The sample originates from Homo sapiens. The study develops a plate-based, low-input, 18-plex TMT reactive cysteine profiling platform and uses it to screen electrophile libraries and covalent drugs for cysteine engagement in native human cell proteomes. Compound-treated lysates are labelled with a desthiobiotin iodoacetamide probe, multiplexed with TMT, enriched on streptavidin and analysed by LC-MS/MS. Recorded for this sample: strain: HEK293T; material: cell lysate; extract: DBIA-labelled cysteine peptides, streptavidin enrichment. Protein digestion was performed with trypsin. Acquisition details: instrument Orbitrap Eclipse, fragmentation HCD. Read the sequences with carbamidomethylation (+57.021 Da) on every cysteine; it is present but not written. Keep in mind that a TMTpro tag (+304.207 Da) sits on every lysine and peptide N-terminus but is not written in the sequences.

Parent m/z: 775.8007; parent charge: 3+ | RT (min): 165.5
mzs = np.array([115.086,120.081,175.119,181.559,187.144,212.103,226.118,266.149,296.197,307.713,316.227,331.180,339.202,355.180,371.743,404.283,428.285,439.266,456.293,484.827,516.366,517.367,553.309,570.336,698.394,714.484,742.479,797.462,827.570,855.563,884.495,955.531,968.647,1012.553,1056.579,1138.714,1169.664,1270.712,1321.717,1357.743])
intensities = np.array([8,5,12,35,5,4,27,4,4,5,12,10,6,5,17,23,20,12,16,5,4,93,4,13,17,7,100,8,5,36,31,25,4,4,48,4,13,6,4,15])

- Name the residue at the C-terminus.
  That is arginine (R).

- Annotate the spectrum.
  175.119 -> y1 | 212.103 -> int NP | 226.118 -> int PQ | 339.202 -> int LPQ | 404.283 -> b1 | 439.266 -> y4-17 | 456.293 -> y4 | 517.367 -> b2 | 553.309 -> y5-17 | 570.336 -> y5 | 698.394 -> y6 | 714.484 -> a4 | 742.479 -> b4 | 797.462 -> y7 | 827.570 -> a5 | 855.563 -> b5 | 884.495 -> y8 | 955.531 -> y9 | 968.647 -> b6 | 1056.579 -> y10 | 1138.714 -> b8-18 | 1169.664 -> y11 | 1270.712 -> y12 | 1357.743 -> y13

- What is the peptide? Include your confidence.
  VLPQLISTITASVQNPALR (0.99)